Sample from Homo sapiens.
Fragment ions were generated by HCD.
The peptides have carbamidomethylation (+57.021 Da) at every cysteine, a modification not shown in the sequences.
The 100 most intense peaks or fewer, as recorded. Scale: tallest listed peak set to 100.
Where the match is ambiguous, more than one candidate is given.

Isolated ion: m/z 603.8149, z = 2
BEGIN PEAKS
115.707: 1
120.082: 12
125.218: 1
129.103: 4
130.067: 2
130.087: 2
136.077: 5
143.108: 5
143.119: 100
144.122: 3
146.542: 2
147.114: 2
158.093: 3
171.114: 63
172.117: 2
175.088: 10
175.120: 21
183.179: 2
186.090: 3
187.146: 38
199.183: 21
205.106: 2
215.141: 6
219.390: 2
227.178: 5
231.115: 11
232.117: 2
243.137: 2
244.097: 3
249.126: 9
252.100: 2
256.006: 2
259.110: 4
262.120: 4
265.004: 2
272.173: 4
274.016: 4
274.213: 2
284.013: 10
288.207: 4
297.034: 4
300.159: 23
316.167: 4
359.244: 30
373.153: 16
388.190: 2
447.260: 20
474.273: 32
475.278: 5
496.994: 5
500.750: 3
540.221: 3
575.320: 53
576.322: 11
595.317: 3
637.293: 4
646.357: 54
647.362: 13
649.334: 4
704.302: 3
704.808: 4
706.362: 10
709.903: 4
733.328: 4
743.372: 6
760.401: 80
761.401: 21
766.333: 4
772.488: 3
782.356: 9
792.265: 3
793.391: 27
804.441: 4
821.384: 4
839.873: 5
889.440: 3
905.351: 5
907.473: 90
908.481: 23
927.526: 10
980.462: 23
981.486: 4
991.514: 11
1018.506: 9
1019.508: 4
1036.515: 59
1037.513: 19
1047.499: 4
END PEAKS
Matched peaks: 175.12 y1 +R; 288.21 y2 +L; 359.24 y3 +A; 474.27 y4 +D; 575.32 y5 +T; 646.36 y6 +A; 760.40 y7 +N; 907.47 y8 +F; 1036.52 y9 +E; 171.11 b2 +GI; 300.16 b3 +E; 158.09 y1-NH3; 743.37 y7-NH3; 1018.51 y9-H2O; 143.12 a2; 186.09 internal NA; 215.14 internal IE-CO; 243.14 internal IE; 262.12 internal FN; 120.08 imm F; 144.12 a2 iso1; 172.12 b2 iso1; 475.28 y4 iso1; 576.32 y5 iso1; 647.36 y6 iso1; 761.40 y7 iso1; 908.48 y8 iso1; 1019.51 y9-H2O iso1; 1037.51 y9 iso1
Putative peptide: GIEFNATDALR (almost certain, 99%)
Mods: none | Elemental formula: C52H83N15O18 | Calculated monoisotopic mass: 1205.6041 Da | Precursor mass error: +9.3 ppm | From protein: TIP41-like protein (TIPRL, O75663) | Residues: 64-74 | Neutral mass: 1205.615 Da